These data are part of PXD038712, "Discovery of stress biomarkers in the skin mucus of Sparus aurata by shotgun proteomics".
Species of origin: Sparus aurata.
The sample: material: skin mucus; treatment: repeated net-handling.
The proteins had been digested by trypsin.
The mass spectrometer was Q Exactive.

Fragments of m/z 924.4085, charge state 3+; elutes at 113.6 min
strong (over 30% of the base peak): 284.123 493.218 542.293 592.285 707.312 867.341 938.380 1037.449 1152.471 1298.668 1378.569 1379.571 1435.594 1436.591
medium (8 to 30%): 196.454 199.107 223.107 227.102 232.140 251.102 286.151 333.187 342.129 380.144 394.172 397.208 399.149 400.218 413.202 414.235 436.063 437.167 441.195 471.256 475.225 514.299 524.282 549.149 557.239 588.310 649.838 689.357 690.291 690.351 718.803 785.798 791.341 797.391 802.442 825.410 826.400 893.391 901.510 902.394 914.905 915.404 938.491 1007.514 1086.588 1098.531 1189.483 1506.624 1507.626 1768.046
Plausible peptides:
  TGLQAATADLC(cam)YAGPEDVAC(cam)DVC(cam)TGR (firm)
Theoretical neutral mass: 2770.1997 Da | Error: +1.4 ppm
Matched peaks:
ion	m/z
int. PE-CO	199.107
int. PE	227.102
y2	232.140
int. GPE	284.123
y3	333.187
int. PED	342.129
int. GPED	399.149
b4	400.218
int. PEDV	441.195
b5	471.256
y4	493.218
a6	514.299
b6-H2O	524.282
b6	542.293
y5	592.285
y6-NH3	690.291
y6	707.312
y7	867.341
y8	938.380
y9	1037.449
y10	1152.471
y12	1378.569
y12+i	1379.571
y13	1435.594
y13+i	1436.591
y14	1506.624
y14+i	1507.626